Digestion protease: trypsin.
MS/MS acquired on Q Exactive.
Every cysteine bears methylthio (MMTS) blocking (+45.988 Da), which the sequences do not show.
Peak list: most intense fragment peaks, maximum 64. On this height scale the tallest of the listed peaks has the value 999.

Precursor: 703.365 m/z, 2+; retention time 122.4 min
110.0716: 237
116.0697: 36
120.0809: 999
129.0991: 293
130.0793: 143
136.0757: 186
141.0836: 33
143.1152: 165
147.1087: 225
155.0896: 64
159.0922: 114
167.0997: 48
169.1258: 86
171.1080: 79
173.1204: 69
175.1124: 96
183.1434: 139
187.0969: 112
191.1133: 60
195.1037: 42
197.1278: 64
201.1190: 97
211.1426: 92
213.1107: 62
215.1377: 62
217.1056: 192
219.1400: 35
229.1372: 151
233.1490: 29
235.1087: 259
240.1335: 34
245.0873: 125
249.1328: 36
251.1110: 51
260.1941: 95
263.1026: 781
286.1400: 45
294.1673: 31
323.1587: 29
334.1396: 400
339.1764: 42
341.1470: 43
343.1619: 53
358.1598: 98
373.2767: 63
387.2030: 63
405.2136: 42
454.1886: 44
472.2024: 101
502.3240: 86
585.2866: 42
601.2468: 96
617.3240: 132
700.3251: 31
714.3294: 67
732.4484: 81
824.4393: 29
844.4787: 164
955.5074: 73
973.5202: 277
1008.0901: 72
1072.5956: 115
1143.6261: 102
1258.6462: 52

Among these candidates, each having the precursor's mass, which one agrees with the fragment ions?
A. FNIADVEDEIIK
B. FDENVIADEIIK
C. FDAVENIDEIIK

Choice C, FDAVENIDEIIK.

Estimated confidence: secure, 99%
Peaks accounted for: imm. F at 120.0809; a2 at 235.1087; y2 at 260.1941; b2 at 263.1026; int. DAV at 286.1400; b3 at 334.1396; int. VEN at 343.1619; int. IDE at 358.1598; y3 at 373.2767; int. ENID at 472.2024; y4 at 502.3240; y7 at 844.4787; y8-H2O at 955.5074; y8 at 973.5202; y9 at 1072.5956; y10 at 1143.6261; y11 at 1258.6462